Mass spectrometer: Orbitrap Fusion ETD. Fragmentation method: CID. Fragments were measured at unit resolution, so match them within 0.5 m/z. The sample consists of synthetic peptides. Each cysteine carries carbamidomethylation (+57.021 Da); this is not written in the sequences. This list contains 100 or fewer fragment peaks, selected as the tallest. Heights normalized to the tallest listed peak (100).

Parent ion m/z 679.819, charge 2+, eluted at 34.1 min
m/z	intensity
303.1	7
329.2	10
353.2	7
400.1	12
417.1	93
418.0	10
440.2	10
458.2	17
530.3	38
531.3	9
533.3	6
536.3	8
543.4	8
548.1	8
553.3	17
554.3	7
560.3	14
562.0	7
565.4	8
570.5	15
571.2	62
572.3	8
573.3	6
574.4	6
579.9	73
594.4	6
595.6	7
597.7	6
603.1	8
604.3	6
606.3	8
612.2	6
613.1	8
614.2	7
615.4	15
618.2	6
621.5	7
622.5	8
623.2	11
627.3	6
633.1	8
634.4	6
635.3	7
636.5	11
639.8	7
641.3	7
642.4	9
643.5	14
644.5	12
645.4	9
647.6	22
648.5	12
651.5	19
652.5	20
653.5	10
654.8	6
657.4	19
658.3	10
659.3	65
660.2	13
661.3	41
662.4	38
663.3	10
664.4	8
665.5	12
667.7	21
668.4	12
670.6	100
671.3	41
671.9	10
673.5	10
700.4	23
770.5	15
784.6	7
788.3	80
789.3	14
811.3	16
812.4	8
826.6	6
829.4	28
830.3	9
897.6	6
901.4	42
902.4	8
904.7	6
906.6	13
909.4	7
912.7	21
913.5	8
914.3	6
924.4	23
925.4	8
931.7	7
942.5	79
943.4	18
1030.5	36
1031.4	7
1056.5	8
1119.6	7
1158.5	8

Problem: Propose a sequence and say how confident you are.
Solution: SLQELEELNM[+15.9949]H (prob. 99%)

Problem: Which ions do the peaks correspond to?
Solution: 670.6 [parent-18(2+)] | 417.1 [y3] | 788.3 [y6] | 942.5 [b8] | 579.9 [y9(2+)] | 659.3 [y5] | 571.2 [b5] | 901.4 [y7] | 530.3 [y4] | 1030.5 [y8] | 829.4 [b7] | 924.4 [b8-18] | 700.4 [b6] | 943.4 [b8 isotope] | 553.3 [b5-18] | 458.2 [b4] | 811.3 [b7-18] | 789.3 [y6 isotope] | 660.2 [y5 isotope] | 400.1 [y3-17] | 636.5 [y10(2+)] | 418.0 [y3 isotope] | 440.2 [b4-18] | 329.2 [b3] | 531.3 [y4 isotope] | 830.3 [b7 isotope] | 1056.5 [b9] | 902.4 [y7 isotope] | 543.4 [a5] | 572.3 [b5 isotope] | 1158.5 [y9] | 641.3 [y5-18] | 1031.4 [y8 isotope] | 303.1 [y2]

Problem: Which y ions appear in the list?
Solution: y2, y3, y4, y5, y6, y7, y8, y9 and y10.

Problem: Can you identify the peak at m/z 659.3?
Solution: The peak at m/z 659.3 belongs to y5, i.e. the last 5 residues (ELNMH), charge 1+.

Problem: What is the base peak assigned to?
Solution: Ion parent-18(2+) is the peak at m/z 670.6: the whole peptide after loss of water.